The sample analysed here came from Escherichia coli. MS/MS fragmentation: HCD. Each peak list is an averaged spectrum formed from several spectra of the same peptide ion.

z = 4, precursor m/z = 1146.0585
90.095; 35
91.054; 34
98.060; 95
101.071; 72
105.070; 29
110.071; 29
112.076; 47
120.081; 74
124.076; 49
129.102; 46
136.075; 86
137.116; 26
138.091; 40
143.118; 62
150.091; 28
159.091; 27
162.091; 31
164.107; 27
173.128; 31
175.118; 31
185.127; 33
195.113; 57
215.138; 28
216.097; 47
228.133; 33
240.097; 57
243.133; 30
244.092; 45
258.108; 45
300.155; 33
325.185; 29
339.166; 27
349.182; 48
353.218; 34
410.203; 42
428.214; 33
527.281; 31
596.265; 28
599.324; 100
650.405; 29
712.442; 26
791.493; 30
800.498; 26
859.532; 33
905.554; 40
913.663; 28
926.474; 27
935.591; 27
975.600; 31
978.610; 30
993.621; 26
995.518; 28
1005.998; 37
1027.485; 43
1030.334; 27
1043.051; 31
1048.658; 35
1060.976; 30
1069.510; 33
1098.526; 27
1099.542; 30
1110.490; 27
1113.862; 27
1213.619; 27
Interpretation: GIEQVAQAVSQM[+15.9949]DQVTQQNASLVEEAAVATEQLANQADHLSSR
Assignment confidence: 60%
Also possible: something unlisted, probability 40%
Assignments:
90.095; 35 ?
91.054; 34 ?
98.060; 95 ?
101.071; 72 Q immonium
105.070; 29 ?
110.071; 29 H immonium
112.076; 47 ?
120.081; 74 ?
124.076; 49 ?
129.102; 46 ?
136.075; 86 ?
137.116; 26 ?
138.091; 40 ?
143.118; 62 a2+
150.091; 28 ?
159.091; 27 ?
162.091; 31 ?
164.107; 27 ?
173.128; 31 ?
175.118; 31 y1+
185.127; 33 ?
195.113; 57 ?
215.138; 28 ?
216.097; 47 ?
228.133; 33 ?
240.097; 57 ?
243.133; 30 ?
244.092; 45 ?
258.108; 45 ?
300.155; 33 b3+
325.185; 29 ?
339.166; 27 ?
349.182; 48 y3+
353.218; 34 ?
410.203; 42 b4-H2O+
428.214; 33 b4+
527.281; 31 b5+
596.265; 28 ?
599.324; 100 y5+
650.405; 29 ?
712.442; 26 ?
791.493; 30 ?
800.498; 26 ?
859.532; 33 ?
905.554; 40 ?
913.663; 28 ?
926.474; 27 ?
935.591; 27 ?
975.600; 31 ?
978.610; 30 ?
993.621; 26 ?
995.518; 28 ?
1005.998; 37 y19++
1027.485; 43 y9+
1030.334; 27 ?
1043.051; 31 ?
1048.658; 35 ?
1060.976; 30 ?
1069.510; 33 ?
1098.526; 27 y10+
1099.542; 30 y10+ isotope
1110.490; 27 ?
1113.862; 27 ?
1213.619; 27 ?